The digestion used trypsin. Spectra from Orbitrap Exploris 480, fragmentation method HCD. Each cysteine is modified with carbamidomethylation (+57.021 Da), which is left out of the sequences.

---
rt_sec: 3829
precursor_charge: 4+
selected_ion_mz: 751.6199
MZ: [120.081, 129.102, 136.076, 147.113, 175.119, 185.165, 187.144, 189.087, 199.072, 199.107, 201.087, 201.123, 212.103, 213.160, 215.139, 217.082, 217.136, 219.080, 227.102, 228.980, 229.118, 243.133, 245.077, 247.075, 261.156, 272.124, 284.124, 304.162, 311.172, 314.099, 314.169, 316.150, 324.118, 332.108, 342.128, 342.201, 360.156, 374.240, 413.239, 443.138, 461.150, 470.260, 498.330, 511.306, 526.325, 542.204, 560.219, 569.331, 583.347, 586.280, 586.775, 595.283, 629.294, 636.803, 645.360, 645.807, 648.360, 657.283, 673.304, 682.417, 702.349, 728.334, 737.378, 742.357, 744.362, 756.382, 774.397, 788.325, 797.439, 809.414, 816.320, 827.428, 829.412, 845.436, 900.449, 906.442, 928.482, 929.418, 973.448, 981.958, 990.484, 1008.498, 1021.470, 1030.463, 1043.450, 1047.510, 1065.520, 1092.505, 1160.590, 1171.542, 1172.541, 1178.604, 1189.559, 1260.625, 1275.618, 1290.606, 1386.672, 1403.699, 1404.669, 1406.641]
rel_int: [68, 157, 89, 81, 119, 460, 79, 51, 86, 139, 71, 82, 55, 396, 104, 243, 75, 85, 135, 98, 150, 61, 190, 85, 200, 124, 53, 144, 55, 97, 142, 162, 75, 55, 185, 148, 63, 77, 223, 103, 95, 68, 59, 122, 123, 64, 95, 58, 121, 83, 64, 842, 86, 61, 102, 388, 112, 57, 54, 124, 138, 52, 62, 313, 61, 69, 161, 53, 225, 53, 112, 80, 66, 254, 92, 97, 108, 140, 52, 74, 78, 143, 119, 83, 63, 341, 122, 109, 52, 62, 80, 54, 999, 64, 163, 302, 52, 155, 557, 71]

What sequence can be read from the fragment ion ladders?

The 4+ precursor at m/z 751.6199 corresponds to a neutral mass of 3002.450 Da.

y-ion ladder, read starting at the C-terminus, from H2O plus a proton (19.018):
y1 147.113: +128.095 = K
y2 261.156: +114.043 = N
y3 374.240: +113.084 = L/I
y5 648.360: +274.120 = maybe H + H
y7 906.442: +258.082 = maybe E + E
y8 1021.470: +115.028 = D
y9 1092.505: +71.035 = A
y10 1189.559: +97.054 = P
y11 1290.606: +101.047 = T
y12 1403.699: +113.093 = L/I
Gap from the last y ion to MH+: 1599.76 = a gap of unknown composition

b-ion series, N-terminus onward, starting at 1.007 (a proton):
b2 213.160: +212.153 = possibly L/I + V
b3 342.201: +129.041 = E
b4 413.239: +71.038 = A
b5 526.325: +113.086 = L/I
b6 583.347: +57.022 = G
b7 682.417: +99.070 = V
b8 797.439: +115.022 = D
b9 928.482: +131.043 = M

The complement of y 1403.699 lies 672.28 from b 928.482: a gap of unknown composition

Partial sequence: (212.153 Da)EALGVDM(672.28 Da)LTPAD(258.082 Da)(274.120 Da)LNK. L stands for leucine or isoleucine, which have the same mass.

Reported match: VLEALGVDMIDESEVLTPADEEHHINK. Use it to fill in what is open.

212.153 Da is VL, whose residues add up to 212.152.
672.28 Da is IDESEV, whose residues add up to 672.297.
258.082 Da is EE, whose residues add up to 258.085.
274.120 Da is HH, whose residues add up to 274.118.
Calculated mass 3002.454 Da; observed 3002.450 Da.

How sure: very strong, 99%
Fragment matches: {"147.113": "y1 +K", "261.156": "y2 +N", "374.240": "y3 +I", "648.360": "y5 +HH", "906.442": "y7 +EE", "1021.470": "y8 +D", "1092.505": "y9 +A", "1189.559": "y10 +P", "595.283": "y10++", "1290.606": "y11 +T", "645.807": "y11++", "1403.699": "y12 +L", "702.349": "y12++", "981.958": "y17++", "213.160": "b2 +VL", "342.201": "b3 +E", "413.239": "b4 +A", "526.325": "b5 +L", "583.347": "b6 +G", "682.417": "b7 +V", "797.439": "b8 +D", "928.482": "b9 +M", "129.102": "y1-H2O", "1171.542": "y10-H2O", "1172.541": "y10-NH3", "586.280": "y10-H2O++", "586.775": "y10-NH3++", "636.803": "y11-H2O++", "1386.672": "y12-NH3", "973.448": "y17-NH3++", "185.165": "a2", "498.330": "a5", "187.144": "int LT-CO", "189.087": "int ES-CO", "199.072": "int ES-H2O", "199.107": "int TP", "201.087": "int EA", "201.123": "int ID-CO", "215.139": "int LT", "217.082": "int ES", "219.080": "int DM-CO", "229.118": "int ID", "243.133": "int LE", "245.077": "int DE", "247.075": "int DM", "272.124": "int GVD", "284.124": "int PAD", "314.099": "int DES-H2O", "314.169": "int LEA", "316.150": "int SEV", "332.108": "int DES", "360.156": "int DMI", "461.150": "int DESE"}